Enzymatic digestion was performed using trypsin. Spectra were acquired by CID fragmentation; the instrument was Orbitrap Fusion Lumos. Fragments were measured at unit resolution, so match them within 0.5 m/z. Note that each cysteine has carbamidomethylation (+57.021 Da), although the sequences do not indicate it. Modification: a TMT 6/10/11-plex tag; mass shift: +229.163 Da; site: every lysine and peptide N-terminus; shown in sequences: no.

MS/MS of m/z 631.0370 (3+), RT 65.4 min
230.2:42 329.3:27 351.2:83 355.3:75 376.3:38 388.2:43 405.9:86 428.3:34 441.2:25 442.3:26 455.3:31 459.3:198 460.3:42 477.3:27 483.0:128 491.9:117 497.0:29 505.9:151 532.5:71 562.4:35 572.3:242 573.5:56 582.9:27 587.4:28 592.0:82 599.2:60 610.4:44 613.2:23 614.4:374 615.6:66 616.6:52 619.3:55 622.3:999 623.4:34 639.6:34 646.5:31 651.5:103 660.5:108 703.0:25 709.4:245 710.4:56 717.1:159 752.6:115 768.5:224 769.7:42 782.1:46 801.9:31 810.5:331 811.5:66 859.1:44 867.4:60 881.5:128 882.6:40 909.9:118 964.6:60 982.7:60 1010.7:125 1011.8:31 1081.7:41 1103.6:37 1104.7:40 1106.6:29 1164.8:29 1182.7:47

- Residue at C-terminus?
  R (arginine).

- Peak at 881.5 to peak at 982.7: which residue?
  Subtraction gives 101.2, which matches the residue mass of threonine (T) (101.0).

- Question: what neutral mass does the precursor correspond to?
  Evaluating 3 × (m/z − 1.00728) gives 1890.089 Da.

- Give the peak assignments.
  614.4 is b4 | 810.5 is y7 | 709.4 is y6 | 572.3 is y5 | 768.5 is b6 | 459.3 is y4 | 717.1 is b12++ | 505.9 is y9++ | 881.5 is b7 | 1010.7 is y9 | 491.9 is b8++ | 752.6 is b13++ | 660.5 is b11++ | 651.5 is b11-H2O++ | 405.9 is y7++ | 592.0 is b10++ | 355.3 is y6++ | 811.5 is y7 isotope | 615.6 is b4 isotope | 964.6 is b8-H2O | 982.7 is b8 | 710.4 is y6 isotope | 573.5 is y5 isotope | 1182.7 is b10 | 782.1 is y15++ | 859.1 is b15++ | 388.2 is y3 | 769.7 is b6 isotope | 230.2 is y4++ | 460.3 is y4 isotope | 1081.7 is b9 | 882.6 is b7 isotope | 562.4 is y10++ | 639.6 is y12++ | 428.3 is b2 | 455.3 is y8++ | 801.9 is b14++ | 1011.8 is y9 isotope | 1106.6 is y10-NH3 | 329.3 is b1 | 442.3 is y4-NH3

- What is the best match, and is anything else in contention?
  VVGEPGITVTHLAVNR, 99%

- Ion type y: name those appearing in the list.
  y3, y4, y5, y6, y7, y8, y9, y10, y12 and y15.

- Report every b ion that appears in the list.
  b1, b2, b4, b6, b7, b8, b9, b10, b11, b12, b13, b14 and b15.

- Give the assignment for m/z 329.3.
  The peak at m/z 329.3 belongs to b1, i.e. the first residue (V), charge 1+.